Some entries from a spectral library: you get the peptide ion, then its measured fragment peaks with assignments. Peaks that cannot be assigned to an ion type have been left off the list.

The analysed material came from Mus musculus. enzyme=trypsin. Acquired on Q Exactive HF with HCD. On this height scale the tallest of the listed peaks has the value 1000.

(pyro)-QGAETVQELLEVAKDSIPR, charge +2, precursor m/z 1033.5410
175.119: 292 y1
183.149: 140 int IP-CO
201.087: 135 int AE
211.144: 142 int IP
212.103: 142 a3
230.113: 123 int QE-CO
240.098: 111 b3
255.143: 96 y2-NH3
258.108: 214 int QE
272.172: 482 y2
341.145: 130 a4
369.141: 181 b4
371.192: 165 int QEL
452.177: 1000 b5-H2O
470.189: 488 b5
472.288: 514 y4
551.247: 649 b6-H2O
569.257: 208 b6
587.318: 201 y5
786.447: 579 y7
826.359: 336 b8
885.520: 328 y8
939.446: 107 b9
1014.571: 334 y9
1127.639: 357 y10
1240.722: 163 y11
1369.774: 227 y12
1497.824: 259 y13
Confidence: 0.99